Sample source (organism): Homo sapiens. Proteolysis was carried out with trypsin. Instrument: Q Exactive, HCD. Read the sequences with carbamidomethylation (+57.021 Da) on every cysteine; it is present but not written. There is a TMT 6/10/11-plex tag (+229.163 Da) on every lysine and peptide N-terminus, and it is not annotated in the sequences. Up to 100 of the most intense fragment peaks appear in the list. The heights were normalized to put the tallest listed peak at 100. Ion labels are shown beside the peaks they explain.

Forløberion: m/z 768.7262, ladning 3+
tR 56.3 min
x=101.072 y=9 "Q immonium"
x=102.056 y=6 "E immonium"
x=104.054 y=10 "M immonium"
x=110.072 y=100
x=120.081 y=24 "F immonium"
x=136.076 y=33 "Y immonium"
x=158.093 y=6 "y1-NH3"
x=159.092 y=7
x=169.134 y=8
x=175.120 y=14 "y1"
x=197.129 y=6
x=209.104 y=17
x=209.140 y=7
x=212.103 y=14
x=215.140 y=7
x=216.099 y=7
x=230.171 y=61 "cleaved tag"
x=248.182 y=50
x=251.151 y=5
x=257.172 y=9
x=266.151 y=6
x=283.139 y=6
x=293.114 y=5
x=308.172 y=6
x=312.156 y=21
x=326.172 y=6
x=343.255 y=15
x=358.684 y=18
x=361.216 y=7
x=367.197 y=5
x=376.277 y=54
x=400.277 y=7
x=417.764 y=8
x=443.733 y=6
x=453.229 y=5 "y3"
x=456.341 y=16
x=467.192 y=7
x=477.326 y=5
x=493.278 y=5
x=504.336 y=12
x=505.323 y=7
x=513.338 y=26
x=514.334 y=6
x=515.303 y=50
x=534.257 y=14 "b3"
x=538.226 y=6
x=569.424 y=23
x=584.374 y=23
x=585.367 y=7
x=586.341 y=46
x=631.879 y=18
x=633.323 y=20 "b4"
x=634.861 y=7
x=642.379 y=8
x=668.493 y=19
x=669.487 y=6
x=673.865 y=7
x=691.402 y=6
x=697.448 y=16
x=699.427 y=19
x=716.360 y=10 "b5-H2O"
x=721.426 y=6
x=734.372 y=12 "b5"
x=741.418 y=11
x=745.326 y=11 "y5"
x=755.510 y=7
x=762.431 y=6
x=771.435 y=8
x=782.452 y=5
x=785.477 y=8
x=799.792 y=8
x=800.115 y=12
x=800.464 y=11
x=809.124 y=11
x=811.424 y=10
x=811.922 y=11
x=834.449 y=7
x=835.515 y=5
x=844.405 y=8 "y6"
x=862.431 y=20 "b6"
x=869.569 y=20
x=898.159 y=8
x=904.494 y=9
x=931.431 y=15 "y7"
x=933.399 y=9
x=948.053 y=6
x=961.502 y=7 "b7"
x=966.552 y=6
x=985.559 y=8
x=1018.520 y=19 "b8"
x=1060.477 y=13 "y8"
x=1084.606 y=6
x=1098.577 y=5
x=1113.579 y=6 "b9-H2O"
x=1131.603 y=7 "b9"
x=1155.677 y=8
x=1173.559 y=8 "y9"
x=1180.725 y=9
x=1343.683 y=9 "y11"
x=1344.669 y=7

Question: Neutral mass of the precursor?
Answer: 2303.157 Da, found by subtracting 1.00728 from the m/z and multiplying the difference by 3.

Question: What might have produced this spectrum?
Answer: GSCVTQVGLLESVYEMFR [99%]

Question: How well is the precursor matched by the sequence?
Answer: The theoretical m/z is 768.7237, which gives an error of +3.2 ppm.